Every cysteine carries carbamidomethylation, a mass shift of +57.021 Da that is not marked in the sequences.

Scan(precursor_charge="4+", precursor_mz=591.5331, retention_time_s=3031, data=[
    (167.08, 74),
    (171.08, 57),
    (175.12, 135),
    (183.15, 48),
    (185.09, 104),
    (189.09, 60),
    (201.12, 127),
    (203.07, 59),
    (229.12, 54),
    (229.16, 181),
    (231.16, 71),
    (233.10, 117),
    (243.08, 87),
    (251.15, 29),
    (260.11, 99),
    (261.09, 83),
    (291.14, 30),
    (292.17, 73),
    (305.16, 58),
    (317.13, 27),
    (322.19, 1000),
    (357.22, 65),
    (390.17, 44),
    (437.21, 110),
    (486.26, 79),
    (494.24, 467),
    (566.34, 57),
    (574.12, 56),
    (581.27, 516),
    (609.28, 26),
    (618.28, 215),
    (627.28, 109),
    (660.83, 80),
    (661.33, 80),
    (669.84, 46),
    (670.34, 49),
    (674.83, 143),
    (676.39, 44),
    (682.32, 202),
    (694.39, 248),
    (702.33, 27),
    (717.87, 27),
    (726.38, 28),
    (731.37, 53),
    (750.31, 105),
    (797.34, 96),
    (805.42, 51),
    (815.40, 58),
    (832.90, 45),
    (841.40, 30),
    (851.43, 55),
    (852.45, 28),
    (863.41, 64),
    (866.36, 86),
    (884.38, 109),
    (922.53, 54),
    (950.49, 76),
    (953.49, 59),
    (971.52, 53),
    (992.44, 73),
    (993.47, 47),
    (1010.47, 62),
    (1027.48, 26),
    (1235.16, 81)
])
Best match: EMYKTDLEKDIISDTSGDFR [99%]
Chemical formula: C101H159N25O38S
Calculated monoisotopic mass: 2362.0999 Da
Mass error: +1.5 ppm
Cleavages seen: 11 of 19
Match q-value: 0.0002
Observed mass: 2362.103 Da
Residues whose order the peaks leave open: E1-M2, Y3-E8, K9-D10
Labelled peaks: y1 = 175.12 | y2 = 322.19 | y3 = 437.21 | y4 = 494.24 | y5 = 581.27 | y5 2+ = 291.14 | y6 = 682.32 | y7 = 797.34 | y8 = 884.38 | b2 = 261.09 | b8 = 1010.47 | b10 2+ = 627.28 | b14 2+ = 841.40 | y2-NH3 = 305.16 | y7-H2O 2+ = 390.17 | y8-H2O = 866.36 | b2-H2O = 243.08 | b6-H2O = 750.31 | b7-H2O = 863.41 | b8-H2O = 992.44 | b10-H2O 2+ = 618.28 | b11-H2O 2+ = 674.83 | b12-H2O 2+ = 731.37 | b14-NH3 2+ = 832.90 | a2 = 233.10 | int(TS-H2O) = 171.08 | int(TS) = 189.09 | int(IS) = 201.12 | int(SD) = 203.07 | int(DL) = 229.12 | int(YK) = 292.17

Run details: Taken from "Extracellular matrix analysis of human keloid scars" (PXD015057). The sample was taken from Homo sapiens. Recorded for this sample: material: dermis (de-epithelialized skin); extract: 0.5 M sodium chloride (loosely bound ECM fraction). The protease here was trypsin. Tandem mass spectra were obtained on Q Exactive.